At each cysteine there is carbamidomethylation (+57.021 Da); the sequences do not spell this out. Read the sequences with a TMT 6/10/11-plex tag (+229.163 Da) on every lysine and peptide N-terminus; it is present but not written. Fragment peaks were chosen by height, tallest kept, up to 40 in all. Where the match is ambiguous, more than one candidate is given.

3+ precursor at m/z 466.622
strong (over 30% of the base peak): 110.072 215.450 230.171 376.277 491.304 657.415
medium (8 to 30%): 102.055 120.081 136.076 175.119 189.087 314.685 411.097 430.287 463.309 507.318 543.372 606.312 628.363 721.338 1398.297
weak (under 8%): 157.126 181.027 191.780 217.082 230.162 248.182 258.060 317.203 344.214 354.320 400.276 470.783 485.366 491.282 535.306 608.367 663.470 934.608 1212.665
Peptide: SLLNIHDK, probability 99%
Molecular formula: C57[13C]8H110N14[15N]2O17
Share of listed intensity explained: 55%
Protein's organism: Homo sapiens
Residues the ladder does not order: none
Peak annotations:
376.277 → y1
491.304 → y2
628.363 → y3
314.685 → y3++
317.203 → b1
430.287 → b2
543.372 → b3
657.415 → b4
110.072 → H immonium
230.171 → tag ion

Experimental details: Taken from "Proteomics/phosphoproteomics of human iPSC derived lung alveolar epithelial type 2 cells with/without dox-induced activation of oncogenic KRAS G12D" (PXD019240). The sample was taken from Homo sapiens. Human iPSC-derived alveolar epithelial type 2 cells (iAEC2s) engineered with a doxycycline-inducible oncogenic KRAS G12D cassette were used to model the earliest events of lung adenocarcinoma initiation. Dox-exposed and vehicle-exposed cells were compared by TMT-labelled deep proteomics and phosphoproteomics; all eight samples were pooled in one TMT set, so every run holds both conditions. Recorded for this sample: strain: iPSC line with NKX2-1 GFP and SFTPC tdTomato reporters; material: iPSC-derived alveolar epithelial type 2 cells; genotype: doxycycline-inducible KRAS G12D in AAVS1; extract: whole proteome; tmt mix: doxycycline vs vehicle. The digest was prepared with trypsin. What were the spectra measured on? Q Exactive HF-X. Fragment m/z values are singly charged equivalents where a charge could be assigned, and as recorded otherwise.